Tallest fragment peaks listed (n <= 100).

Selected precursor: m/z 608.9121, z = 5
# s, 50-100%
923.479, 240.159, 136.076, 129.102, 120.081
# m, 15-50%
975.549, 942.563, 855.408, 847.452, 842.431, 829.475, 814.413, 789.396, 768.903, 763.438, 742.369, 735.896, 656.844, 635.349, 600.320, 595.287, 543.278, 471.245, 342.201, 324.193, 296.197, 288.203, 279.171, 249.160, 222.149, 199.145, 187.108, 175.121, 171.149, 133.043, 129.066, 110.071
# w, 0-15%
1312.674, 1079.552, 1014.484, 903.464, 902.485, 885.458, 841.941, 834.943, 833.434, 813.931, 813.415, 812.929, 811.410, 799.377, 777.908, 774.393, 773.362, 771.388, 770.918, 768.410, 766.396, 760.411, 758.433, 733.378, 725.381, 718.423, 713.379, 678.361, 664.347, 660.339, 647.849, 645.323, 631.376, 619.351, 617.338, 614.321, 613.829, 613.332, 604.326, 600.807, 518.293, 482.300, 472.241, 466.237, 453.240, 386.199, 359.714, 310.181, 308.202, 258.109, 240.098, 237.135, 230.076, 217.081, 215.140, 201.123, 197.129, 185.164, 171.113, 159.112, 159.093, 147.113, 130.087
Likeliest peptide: SKELTTEIDNNIEQISSYKSEITELR - high, 98%
Modifications: none; Chemical formula: C129H214N34O50; Monoisotopic mass: 3039.5248 Da; Precursor mass error: -0.2 ppm; Bond coverage: 13 of 25; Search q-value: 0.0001; Precursor neutral mass: 3039.524 Da; Residues the ladder does not order: S1-E7, D9-I12, E13-Q14, S17-Y18, T23-E24
What each peak is: 136.076 -> immonium Y, 175.121 -> y1, 288.203 -> y2, 386.199 -> b7-H2O++, 518.293 -> y4, 604.326 -> y10-H2O++, 613.332 -> y10++, 613.829 -> y10++ M+1, 631.376 -> y5, 656.844 -> y11++, 713.379 -> y12++, 760.411 -> y6, 768.410 -> y13-H2O++, 768.903 -> y13-NH3++, 771.388 -> b7-H2O, 789.396 -> b7, 799.377 -> b14-H2O++, 833.434 -> y14-NH3++, 841.941 -> y14++, 847.452 -> y7, 885.458 -> b8-NH3, 902.485 -> b8, 975.549 -> y8, 1312.674 -> y11

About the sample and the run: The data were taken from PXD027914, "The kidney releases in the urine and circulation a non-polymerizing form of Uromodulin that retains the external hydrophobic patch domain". The origin of the sample is Homo sapiens. Sample conditions: material: urine; method: Orbitrap Exploris 480, FAIMS 3 compensation voltages, 180 min gradient. Peptides were produced with trypsin as the protease. Precursor fragmentation: HCD.